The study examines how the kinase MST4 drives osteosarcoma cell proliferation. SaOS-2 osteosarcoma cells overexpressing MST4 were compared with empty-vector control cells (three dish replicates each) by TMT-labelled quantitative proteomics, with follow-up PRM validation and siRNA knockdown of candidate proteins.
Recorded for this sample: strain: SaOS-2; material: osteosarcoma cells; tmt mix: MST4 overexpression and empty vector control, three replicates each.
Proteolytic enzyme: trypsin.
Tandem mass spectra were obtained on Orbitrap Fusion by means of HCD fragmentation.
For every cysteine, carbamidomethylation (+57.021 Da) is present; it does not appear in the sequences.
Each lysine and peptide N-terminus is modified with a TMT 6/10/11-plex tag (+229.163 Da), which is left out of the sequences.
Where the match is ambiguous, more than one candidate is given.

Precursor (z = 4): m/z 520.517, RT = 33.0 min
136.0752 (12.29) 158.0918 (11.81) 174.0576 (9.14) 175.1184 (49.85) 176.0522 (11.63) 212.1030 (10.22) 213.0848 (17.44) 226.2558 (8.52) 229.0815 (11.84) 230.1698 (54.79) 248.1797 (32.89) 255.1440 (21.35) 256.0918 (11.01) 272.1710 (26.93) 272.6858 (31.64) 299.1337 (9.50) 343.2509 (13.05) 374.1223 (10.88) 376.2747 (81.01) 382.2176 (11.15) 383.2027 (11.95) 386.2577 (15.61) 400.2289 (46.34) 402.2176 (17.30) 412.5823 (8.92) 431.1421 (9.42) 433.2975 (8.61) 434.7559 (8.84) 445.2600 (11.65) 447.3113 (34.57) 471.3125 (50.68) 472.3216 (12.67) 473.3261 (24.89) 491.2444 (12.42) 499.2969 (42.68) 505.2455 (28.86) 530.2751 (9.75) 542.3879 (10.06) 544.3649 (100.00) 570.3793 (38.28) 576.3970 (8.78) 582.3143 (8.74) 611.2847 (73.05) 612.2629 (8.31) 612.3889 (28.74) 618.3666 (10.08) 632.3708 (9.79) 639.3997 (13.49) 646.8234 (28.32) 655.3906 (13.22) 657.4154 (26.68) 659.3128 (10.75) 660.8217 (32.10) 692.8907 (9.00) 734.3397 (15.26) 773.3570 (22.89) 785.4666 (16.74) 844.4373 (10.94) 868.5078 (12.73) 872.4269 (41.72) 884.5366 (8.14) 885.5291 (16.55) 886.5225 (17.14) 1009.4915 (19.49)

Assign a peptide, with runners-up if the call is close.
1. GDQENVHPDVM[Oxidation]LVQPR [0.99]

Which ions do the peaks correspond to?
158.0918 [y1-NH3], 175.1184 [y1], 230.1698 [tag ion], 255.1440 [y2-NH3], 272.1710 [y2], 382.2176 [y3-H2O], 383.2027 [y3-NH3], 400.2289 [y3], 402.2176 [b2], 499.2969 [y4], 505.2455 [b7 2+], 530.2751 [b3], 611.2847 [b9 2+], 612.3889 [y5], 659.3128 [b4], 660.8217 [b10 2+], 734.3397 [b11 2+], 773.3570 [b5], 844.4373 [a6], 872.4269 [b6], 1009.4915 [b7]

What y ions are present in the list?
y1, y2, y3, y4 and y5.

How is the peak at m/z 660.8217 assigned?
The peak at m/z 660.8217 belongs to b10 2+, i.e. the first 10 residues (GDQENVHPDV), charge 2+.

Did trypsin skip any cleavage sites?
No missed sites.